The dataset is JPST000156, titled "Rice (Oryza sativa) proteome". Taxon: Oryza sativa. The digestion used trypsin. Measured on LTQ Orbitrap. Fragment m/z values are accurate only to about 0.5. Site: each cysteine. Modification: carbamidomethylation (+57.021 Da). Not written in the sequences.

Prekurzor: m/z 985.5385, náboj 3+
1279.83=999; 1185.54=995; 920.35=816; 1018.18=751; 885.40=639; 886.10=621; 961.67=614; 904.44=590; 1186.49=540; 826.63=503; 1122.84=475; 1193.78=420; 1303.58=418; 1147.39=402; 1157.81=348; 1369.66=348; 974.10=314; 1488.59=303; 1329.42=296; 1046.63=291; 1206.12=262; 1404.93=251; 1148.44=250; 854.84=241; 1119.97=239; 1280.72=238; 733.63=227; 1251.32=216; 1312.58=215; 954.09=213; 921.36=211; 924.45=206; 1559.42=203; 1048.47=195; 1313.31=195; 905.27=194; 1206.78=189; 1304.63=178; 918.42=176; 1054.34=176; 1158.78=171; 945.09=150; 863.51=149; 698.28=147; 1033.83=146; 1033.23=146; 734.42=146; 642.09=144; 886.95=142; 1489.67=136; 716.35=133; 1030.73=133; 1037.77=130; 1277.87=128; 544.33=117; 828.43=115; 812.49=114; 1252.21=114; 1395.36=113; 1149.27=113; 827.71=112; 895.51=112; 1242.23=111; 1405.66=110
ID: LALVGDAAHTVHPLAGQGVNLGFGDAAALAK, tentative; or IALVGDAAHTVHPLAGQGVNLGFGDAAALAK, tentative
These differ only by I and L, which have the same mass.
Precursor neutral mass: 2953.594 Da
Peak annotations (first sequence):
1279.83=999 <y27++>; 1185.54=995 <b12+>; 920.35=816 <y10+>; 1018.18=751 <b21++>; 885.40=639 <y19++>; 886.10=621 <none>; 961.67=614 <b20++>; 904.44=590 <b19++>; 1186.49=540 <b12+ isotope>; 826.63=503 <b17++>; 1122.84=475 <y23++>; 1193.78=420 <y25++>; 1303.58=418 <y14+>; 1147.39=402 <y12+>; 1157.81=348 <y24++>; 1369.66=348 <b29++>; 974.10=314 <none>; 1488.59=303 <y16+>; 1329.42=296 <y28++>; 1046.63=291 <b22++>; 1206.12=262 <b25++>; 1404.93=251 <b30++>; 1148.44=250 <none>; 854.84=241 <b18++>; 1119.97=239 <b23++>; 1280.72=238 <none>; 733.63=227 <none>; 1251.32=216 <y26++>; 1312.58=215 <b28++>; 954.09=213 <y20++>; 921.36=211 <y10+ isotope>; 924.45=206 <none>; 1559.42=203 <none>; 1048.47=195 <b11+>; 1313.31=195 <none>; 905.27=194 <none>; 1206.78=189 <none>; 1304.63=178 <y14+ isotope>; 918.42=176 <none>; 1054.34=176 <none>; 1158.78=171 <none>; 945.09=150 <y20-H2O++>; 863.51=149 <none>; 698.28=147 <none>; 1033.83=146 <none>; 1033.23=146 <none>; 734.42=146 <none>; 642.09=144 <none>; 886.95=142 <none>; 1489.67=136 <y16+ isotope>; 716.35=133 <y8+ or y15++>; 1030.73=133 <none>; 1037.77=130 <none>; 1277.87=128 <none>; 544.33=117 <y6+>; 828.43=115 <none>; 812.49=114 <none>; 1252.21=114 <none>; 1395.36=113 <none>; 1149.27=113 <none>; 827.71=112 <none>; 895.51=112 <b19-H2O++>; 1242.23=111 <none>; 1405.66=110 <none>